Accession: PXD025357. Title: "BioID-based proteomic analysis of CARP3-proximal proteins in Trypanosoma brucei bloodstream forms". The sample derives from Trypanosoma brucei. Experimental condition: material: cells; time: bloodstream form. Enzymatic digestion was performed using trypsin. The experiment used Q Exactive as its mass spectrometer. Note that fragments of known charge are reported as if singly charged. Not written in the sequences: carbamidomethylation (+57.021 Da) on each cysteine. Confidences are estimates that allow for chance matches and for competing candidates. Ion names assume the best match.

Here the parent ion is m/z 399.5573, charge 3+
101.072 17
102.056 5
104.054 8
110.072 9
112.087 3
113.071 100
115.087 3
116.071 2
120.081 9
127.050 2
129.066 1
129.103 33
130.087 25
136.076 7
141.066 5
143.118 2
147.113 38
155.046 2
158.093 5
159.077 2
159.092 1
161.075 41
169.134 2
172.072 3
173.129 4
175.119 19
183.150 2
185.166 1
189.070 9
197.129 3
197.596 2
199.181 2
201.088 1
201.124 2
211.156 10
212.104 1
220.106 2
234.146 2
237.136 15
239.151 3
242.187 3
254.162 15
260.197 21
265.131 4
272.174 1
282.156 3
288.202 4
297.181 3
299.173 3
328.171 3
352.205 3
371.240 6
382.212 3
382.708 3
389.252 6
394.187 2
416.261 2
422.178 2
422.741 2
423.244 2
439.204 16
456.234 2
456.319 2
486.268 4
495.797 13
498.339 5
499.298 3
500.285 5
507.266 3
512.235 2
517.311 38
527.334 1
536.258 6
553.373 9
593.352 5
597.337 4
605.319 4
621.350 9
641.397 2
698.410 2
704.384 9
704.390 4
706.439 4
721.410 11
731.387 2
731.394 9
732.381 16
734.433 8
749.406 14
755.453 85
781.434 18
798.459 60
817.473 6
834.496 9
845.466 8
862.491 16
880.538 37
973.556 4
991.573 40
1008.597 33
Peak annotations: immonium Q (101.072); immonium M (104.054); immonium R-NH3 (112.087); y_1-H2O (129.103); y_1-NH3 (130.087); y_1 (147.113); a_2 (161.075); b_2 (189.070); y_2-H2O (242.187); y_2 (260.197); GNR internal (328.171); QGNR internal (456.234); y_4 (456.319); y_5 (553.373); y_8 (880.538); y_9-NH3 (991.573); y_9 (1008.597)
ID: GMQGNRPPVLK
Conf.: confident
Next best: none found
PTMs: none; Monoisotopic mass: 1195.6496 Da; Precursor error: +0.4 ppm; Explained intensity: 32%; Bond coverage: 6 of 10; Organism: Trypanosoma brucei; Residues the ladder does not order: G1-M2, G4-R6, P8-V9